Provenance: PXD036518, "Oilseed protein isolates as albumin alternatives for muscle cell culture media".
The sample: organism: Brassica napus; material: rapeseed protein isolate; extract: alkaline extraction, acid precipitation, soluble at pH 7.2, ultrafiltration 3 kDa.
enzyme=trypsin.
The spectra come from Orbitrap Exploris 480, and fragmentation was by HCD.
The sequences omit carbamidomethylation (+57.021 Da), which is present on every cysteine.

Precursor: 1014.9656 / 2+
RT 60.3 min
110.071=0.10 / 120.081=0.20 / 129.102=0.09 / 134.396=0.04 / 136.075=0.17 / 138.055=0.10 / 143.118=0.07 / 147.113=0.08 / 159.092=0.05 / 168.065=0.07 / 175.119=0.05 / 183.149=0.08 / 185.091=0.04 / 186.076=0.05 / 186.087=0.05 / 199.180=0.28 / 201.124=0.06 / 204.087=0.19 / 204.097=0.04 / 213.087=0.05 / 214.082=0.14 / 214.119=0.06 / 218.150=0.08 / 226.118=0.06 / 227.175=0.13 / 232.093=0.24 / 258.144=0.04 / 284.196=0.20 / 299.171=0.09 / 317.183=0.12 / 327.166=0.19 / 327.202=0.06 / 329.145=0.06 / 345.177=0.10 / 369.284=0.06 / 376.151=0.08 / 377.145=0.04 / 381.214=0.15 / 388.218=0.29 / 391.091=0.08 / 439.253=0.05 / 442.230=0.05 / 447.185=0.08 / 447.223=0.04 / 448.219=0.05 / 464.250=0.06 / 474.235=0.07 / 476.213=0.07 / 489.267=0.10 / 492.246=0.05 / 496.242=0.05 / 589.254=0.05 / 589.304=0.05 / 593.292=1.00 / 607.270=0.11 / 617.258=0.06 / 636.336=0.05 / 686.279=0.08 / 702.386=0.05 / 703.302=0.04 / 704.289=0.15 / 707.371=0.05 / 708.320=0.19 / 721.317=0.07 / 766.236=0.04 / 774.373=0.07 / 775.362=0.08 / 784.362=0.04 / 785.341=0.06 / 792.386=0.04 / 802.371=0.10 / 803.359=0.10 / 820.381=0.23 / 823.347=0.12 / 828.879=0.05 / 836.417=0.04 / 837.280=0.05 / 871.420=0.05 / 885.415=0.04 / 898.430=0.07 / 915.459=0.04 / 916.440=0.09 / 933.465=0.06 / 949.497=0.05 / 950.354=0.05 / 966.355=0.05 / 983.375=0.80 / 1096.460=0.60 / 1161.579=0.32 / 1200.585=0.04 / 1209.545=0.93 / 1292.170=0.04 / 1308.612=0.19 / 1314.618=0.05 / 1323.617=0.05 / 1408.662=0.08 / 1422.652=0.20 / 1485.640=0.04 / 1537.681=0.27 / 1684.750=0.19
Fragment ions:
- 593.292: y5
- 1209.545: y10
- 983.375: y8
- 1096.460: y9
- 1537.681: y13
- 232.093: b3
- 820.381: b8
- 120.081: F immonium
- 1422.652: y12
- 327.166: b4-H2O
- 708.320: y6
- 1308.612: y11
- 1684.750: y14
- 136.075: Y immonium
- 381.214: y3
- 704.289: b7-NH3
- 214.082: b3-H2O
- 823.347: y7
- 317.183: a4
- 607.270: b6
- 802.371: b8-H2O
- 345.177: b4
- 803.359: b8-NH3
- 129.102: y1-H2O
- 916.440: b9-NH3
- 147.113: y1
- 376.151: PDY internal
- 218.150: y2
- 447.185: PDYA internal
- 391.091: CDD internal
- 474.235: b5-H2O
- 721.317: b7
- 476.213: FDNV internal
- 464.250: a5
- 201.124: y2-NH3
- 329.145: DNV internal
- 214.119: NV internal
- 327.202: NVL internal
- 933.465: b9
- 442.230: DNVL internal
- 213.087: DP internal
- 496.242: y4
- 492.246: b5
- 966.355: y8-NH3
- 258.144: GSL internal
- 185.091: DP-CO internal
- 377.145: FDN internal
- 703.302: b7-H2O
- 915.459: b9-H2O
- 204.097: a3
- 792.386: a8
Potential peptides:
- SGSLFDNVLICDDPDYAK: almost certain
Molecular formula: C88H133N21O32S
Monoisotopic mass: 2027.9146 Da
Mass error: +1.0 ppm
Matched intensity: 67%
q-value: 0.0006
Precursor neutral mass: 2027.917 Da
Stretches of unproven order: S1-S3
Likely also present: LLGLSCDDIQSHKDWIPDIEAFTPGSK, 3+, precursor 1014.83. Ions: b2 227.175, b3 284.196, y4 388.218, y5 489.267, y6 636.336, y7 707.371, y8 836.417, y9 949.497, y11 1161.579